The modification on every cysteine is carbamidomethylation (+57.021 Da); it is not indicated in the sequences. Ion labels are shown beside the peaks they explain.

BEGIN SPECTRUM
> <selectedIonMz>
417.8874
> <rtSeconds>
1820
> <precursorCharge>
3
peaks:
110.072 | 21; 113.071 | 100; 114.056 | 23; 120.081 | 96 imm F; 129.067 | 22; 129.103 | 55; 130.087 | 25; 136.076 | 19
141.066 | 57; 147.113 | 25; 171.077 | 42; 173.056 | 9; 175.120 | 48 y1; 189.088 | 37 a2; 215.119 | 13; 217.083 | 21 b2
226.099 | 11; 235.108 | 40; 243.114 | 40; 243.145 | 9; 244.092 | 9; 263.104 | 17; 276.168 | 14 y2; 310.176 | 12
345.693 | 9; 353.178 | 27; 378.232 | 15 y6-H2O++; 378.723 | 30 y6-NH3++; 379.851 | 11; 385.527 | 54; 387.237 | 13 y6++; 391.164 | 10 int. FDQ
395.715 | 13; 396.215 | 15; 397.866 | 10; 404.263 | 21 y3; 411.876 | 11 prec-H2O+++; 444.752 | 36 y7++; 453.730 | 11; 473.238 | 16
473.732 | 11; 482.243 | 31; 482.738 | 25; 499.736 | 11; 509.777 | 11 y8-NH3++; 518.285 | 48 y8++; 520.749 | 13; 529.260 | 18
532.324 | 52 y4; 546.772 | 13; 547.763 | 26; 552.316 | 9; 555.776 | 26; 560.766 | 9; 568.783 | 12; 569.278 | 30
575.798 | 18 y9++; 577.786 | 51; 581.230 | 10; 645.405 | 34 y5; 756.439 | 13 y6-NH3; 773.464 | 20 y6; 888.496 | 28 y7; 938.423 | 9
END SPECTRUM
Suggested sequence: TDFDQLQKTR - highly likely, 90%
Formula: C53H86N16O19 | Precursor error: +11.9 ppm | Matched intensity: 36% | Measured neutral mass: 1250.640 Da

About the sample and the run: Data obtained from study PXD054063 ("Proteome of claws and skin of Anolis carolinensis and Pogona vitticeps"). Organisms in this study: Anolis carolinensis and Pogona vitticeps. The sample: material: back skin. Protease: trypsin. Mass spectrometer Orbitrap Exploris 480, fragmentation HCD.